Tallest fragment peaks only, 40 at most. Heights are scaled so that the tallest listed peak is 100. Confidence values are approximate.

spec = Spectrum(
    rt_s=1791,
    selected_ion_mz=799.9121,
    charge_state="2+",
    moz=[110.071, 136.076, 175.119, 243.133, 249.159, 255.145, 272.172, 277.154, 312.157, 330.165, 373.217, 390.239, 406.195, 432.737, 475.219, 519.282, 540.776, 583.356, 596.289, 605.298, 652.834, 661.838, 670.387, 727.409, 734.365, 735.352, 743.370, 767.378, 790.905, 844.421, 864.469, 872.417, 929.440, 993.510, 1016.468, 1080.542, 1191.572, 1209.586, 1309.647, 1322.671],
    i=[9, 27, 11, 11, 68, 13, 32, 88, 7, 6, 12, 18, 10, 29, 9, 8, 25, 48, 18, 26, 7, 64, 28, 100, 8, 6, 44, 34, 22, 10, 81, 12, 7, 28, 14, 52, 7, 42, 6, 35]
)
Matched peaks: y1 +R 175.12 | y2 +P 272.17 | y3 +T 373.22 | y5 +PL 583.36 | y6 +S 670.39 | y7 +G 727.41 | y8 +H 864.47 | y8++ 432.74 | y9 +E 993.51 | y10 +S 1080.54 | y10++ 540.78 | y11 +E 1209.59 | y11++ 605.30 | y12 +L 1322.67 | y12++ 661.84 | y13++ +Y 743.37 | b2 +IY 277.15 | b3 +L 390.24 | b4 +E 519.28 | b6 +SE 735.35 | b7 +H 872.42 | b8 +G 929.44 | b9 +S 1016.47 | y2-NH3 255.15 | y11-H2O 1191.57 | y11-H2O++ 596.29 | y12-H2O++ 652.83 | y13-H2O++ 734.37 | b12-H2O 1309.65 | a2 249.16 | a7 844.42 | precursor-H2O++ 790.91 | int(LE) 243.13 | int(LES-H2O) 312.16 | int(LES) 330.17 | int(YLE) 406.20 | imm. H 110.07 | imm. Y 136.08
Proposed sequence: IYLESEHGSPLTPR
Est. probability: 0.99
Alternative assignments: nothing close
Chemical formula: C71H111N19O23
Calculated mass: 1597.8100 Da
Precursor error: -0.2 ppm
Bonds covered: 12 of 13
Neutral mass: 1597.810 Da

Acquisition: Sample conditions: run type: standard. These are HCD spectra. The sample consists of synthetic peptides.